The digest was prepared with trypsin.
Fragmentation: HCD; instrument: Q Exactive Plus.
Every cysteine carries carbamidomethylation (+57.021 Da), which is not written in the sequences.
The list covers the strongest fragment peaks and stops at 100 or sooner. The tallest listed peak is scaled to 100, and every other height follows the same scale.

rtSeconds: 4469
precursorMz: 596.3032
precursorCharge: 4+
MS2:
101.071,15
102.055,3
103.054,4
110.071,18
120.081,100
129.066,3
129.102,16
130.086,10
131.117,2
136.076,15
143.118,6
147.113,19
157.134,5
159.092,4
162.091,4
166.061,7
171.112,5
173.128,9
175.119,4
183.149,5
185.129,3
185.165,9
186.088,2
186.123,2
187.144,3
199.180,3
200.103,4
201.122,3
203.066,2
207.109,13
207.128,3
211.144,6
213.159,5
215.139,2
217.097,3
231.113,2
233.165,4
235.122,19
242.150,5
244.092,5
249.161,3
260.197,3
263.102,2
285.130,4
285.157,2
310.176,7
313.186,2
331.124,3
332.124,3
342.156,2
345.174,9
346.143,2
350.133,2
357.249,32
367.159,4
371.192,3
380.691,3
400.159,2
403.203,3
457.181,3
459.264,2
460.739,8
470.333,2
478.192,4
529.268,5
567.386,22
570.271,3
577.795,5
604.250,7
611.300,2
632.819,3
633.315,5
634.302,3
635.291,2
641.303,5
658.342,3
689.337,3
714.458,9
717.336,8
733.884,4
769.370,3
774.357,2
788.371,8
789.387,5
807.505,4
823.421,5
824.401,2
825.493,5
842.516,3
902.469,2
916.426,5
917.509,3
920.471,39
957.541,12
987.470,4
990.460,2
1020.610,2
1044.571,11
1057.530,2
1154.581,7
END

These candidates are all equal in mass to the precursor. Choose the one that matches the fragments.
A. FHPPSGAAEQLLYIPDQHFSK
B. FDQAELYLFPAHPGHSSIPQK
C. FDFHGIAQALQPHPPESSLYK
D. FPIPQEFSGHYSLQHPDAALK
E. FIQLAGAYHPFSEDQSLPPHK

C, namely FDFHGIAQALQPHPPESSLYK.

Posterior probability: 99%
Peaks accounted for: {"Q immonium": 101.071, "E immonium": 102.055, "H immonium": 110.071, "F immonium": 120.081, "y1-H2O+": 129.102, "y1-NH3+": 130.086, "Y immonium": 136.076, "internal GI-CO": 143.118, "y1+": 147.113, "internal IA-CO": 157.134, "internal GI": 171.112, "internal SL-CO": 173.128, "internal IA": 185.129, "internal AQ": 200.103, "internal SL": 201.122, "internal LQ": 242.150, "b2+": 263.102, "y2+": 310.176, "internal IAQ": 313.186, "internal FHG": 342.156, "internal DFH": 400.159, "y7-H2O++": 403.203, "internal DFHG": 457.181, "y8++": 460.739, "y9++": 529.268, "y10++": 577.795, "b5+": 604.250, "internal PPESSL": 611.300, "y11-H2O++": 632.819, "y11-NH3++": 633.315, "y18+++": 658.342, "a6+": 689.337, "b6+": 717.336, "y13++": 733.884, "b7+": 788.371, "y7+": 823.421, "b8+": 916.426, "y8+": 920.471, "b9+": 987.470, "y9+": 1057.530, "y10+": 1154.581}